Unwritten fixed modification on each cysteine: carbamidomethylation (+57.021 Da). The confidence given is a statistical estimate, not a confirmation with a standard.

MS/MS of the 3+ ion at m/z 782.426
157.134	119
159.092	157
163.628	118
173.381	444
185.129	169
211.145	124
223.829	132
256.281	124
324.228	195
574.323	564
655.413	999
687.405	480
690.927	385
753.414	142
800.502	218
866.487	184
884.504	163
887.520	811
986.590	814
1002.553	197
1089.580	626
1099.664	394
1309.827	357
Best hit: LATGELLSVWSVSDSLLGQELK
Chance of being right: 0.90
Molecular formula: C105H173N25O35
Backbone bonds with an ion: 8 of 21
Protein match: Acyl-CoA dehydrogenase (mmgC6, A0A0D8FQM2)
Position in protein: 115-136
Taxon: Ferrimicrobium acidiphilum
Order not shown by the fragments: L1-A2, T3-V9, W10-V12, G18-K22
Peaks accounted for:
157.134	119 "a2+"
159.092	157 "immonium W"
163.628	118 "?"
173.381	444 "?"
185.129	169 "b2+"
211.145	124 "?"
223.829	132 "?"
256.281	124 "?"
324.228	195 "?"
574.323	564 "y5+"
655.413	999 "?"
687.405	480 "y6+"
690.927	385 "?"
753.414	142 "?"
800.502	218 "y7+"
866.487	184 "b9-H2O+"
884.504	163 "b9+"
887.520	811 "y8+"
986.590	814 "?"
1002.553	197 "y9+"
1089.580	626 "y10+"
1099.664	394 "?"
1309.827	357 "?"

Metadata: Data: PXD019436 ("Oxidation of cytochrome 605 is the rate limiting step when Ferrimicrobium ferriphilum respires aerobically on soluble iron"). The biological source of the sample is Ferrimicrobium acidiphilum DSM 19497. Conditions of this sample: strain: DSM 19497; material: cells. Digested with trypsin. For these measurements the instrument was Orbitrap Fusion and fragmentation was done by HCD.